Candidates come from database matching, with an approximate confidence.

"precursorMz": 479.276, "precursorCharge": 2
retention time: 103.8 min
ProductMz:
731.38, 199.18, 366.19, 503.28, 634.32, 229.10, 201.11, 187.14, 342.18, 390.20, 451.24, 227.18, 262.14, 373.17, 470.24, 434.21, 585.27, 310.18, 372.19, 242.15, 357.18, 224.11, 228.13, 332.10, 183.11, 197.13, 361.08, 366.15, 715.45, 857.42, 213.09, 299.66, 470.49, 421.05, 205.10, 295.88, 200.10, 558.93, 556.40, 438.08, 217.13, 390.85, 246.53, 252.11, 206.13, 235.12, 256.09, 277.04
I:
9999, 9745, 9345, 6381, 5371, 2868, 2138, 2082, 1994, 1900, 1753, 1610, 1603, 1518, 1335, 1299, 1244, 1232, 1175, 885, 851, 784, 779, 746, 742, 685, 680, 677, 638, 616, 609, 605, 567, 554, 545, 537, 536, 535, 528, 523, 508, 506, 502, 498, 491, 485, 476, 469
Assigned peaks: 731.38 [y6+] | 199.18 [a2+] | 366.19 [y6++] | 503.28 [y4+] | 634.32 [y5+] | 229.10 [internal PM] | 201.11 [internal PM-CO] | 342.18 [internal IPM] | 390.20 [y3+] | 227.18 [b2+] | 262.14 [y2+] | 373.17 [y3-NH3+] | 470.24 [internal PMLQ] | 585.27 [internal PMLQD] | 372.19 [y3-H2O+] | 242.15 [internal LQ] | 357.18 [internal LQD]
Top hit: LIPMLQDK (0.99)
Modified residues: none
Formula: C43H76N10O12S
Monoisotopic mass: 956.5365 Da
Explained intensity: 73%
Precursor neutral mass: 956.537 Da

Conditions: Sample species: Chlorobaculum tepidum TLS. Sample details: material: whole cell lysate; time: 40 hours post incubation. Cleaved with trypsin. Ions fragmented via HCD.